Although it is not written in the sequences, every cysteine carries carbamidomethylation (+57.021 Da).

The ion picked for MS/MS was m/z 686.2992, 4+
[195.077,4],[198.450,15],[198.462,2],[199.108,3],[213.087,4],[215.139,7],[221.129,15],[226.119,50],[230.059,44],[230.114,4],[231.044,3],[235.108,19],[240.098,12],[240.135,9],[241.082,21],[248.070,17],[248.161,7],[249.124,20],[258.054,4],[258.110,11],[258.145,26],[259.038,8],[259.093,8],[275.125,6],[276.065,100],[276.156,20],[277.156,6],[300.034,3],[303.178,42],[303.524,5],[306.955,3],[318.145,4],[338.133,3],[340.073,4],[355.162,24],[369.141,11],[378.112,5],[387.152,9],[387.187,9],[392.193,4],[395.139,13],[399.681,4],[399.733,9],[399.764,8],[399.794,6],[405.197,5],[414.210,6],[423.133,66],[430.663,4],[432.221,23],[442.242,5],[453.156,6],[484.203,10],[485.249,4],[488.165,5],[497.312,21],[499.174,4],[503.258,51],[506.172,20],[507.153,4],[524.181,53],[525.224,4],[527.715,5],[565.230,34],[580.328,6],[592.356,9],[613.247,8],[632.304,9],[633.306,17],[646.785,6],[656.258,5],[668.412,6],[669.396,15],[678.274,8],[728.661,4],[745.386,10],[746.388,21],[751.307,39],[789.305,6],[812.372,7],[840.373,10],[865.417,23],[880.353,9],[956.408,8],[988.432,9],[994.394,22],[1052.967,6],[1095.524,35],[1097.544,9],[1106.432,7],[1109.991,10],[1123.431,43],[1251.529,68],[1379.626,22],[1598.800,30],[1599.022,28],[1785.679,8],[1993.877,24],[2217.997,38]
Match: CDFTPQEEEQVKKENEWCEEK
ID confidence: 99%
Mods: only the fixed ones
Error: +3.3 ppm
Explained intensity: 54%
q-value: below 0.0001
Protein match: S-phase kinase-associated protein 1 (G4VGF4)
Residues: 143-163
Organism: Schistosoma mansoni
Precursor neutral mass: 2741.168 Da
Order taken from the database: C1-D2, P5-Q6, E7-V11, E20-K21
Marked peaks: [(199.108, "internal TP"), (221.129, "internal FT-CO"), (226.119, "internal PQ"), (230.114, "internal QE-CO"), (240.098, "internal QE-H2O"), (241.082, "internal EE-H2O"), (248.070, "a2"), (249.124, "internal FT"), (258.054, "b2-H2O"), (258.110, "internal QE"), (258.145, "y2-H2O"), (259.093, "internal EE"), (276.065, "b2"), (276.156, "y2"), (355.162, "internal PQE"), (369.141, "internal QEE-H2O"), (387.152, "internal QEE"), (387.187, "y3-H2O"), (395.139, "a3"), (405.197, "y3"), (423.133, "b3"), (484.203, "internal PQEE"), (506.172, "b4-H2O"), (524.181, "b4"), (565.230, "y4"), (613.247, "internal PQEEE"), (751.307, "y5"), (880.353, "y6"), (988.432, "y15-H2O^2+"), (994.394, "y7"), (1052.967, "y16-NH3^2+"), (1109.991, "y17^2+"), (1123.431, "y8"), (1251.529, "y9"), (1379.626, "y10"), (1993.877, "y15")]

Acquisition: The sample was taken from Schistosoma mansoni. Sample conditions: material: esophageal fragment; time: adult, 45 days after mouse infection. Cleavage enzyme: trypsin.